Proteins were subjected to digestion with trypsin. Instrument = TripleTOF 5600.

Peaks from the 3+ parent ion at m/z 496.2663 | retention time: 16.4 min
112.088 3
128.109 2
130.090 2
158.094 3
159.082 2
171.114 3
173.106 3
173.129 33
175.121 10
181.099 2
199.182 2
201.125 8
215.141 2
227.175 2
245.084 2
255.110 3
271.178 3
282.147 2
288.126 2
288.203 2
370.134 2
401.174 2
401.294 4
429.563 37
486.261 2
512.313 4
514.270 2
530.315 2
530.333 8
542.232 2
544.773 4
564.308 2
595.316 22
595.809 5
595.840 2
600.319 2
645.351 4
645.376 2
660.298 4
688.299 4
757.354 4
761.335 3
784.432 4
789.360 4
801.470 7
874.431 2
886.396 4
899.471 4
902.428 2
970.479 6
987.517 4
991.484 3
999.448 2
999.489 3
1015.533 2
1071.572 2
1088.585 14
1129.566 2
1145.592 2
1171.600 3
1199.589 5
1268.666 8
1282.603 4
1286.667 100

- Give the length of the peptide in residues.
  13 amino acid residues.

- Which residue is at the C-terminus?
  Arginine, i.e. R.

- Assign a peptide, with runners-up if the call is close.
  {"SLPTTADRDELIR": 0.99}

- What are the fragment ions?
  175.121 is y1, 288.203 is y2, 401.294 is y3, 530.333 is y4, 645.351 is y5, 801.470 is y6, 987.517 is y8, 1088.585 is y9, 544.773 is y9++, 595.316 is y10++, 1286.667 is y11, 429.563 is y11+++, 201.125 is b2, 1199.589 is b11, 600.319 is b11++, 158.094 is y1-NH3, 271.178 is y2-NH3, 512.313 is y4-H2O, 784.432 is y6-NH3, 899.471 is y7-NH3, 970.479 is y8-NH3, 1071.572 is y9-NH3, 1171.600 is y10-H2O, 1268.666 is y11-H2O, 173.129 is a2, 199.182 is int LI-CO, 227.175 is int LI, 401.174 is int RDE, 514.270 is int RDEL, 112.088 is imm. R-NH3, 595.809 is y10++ isotope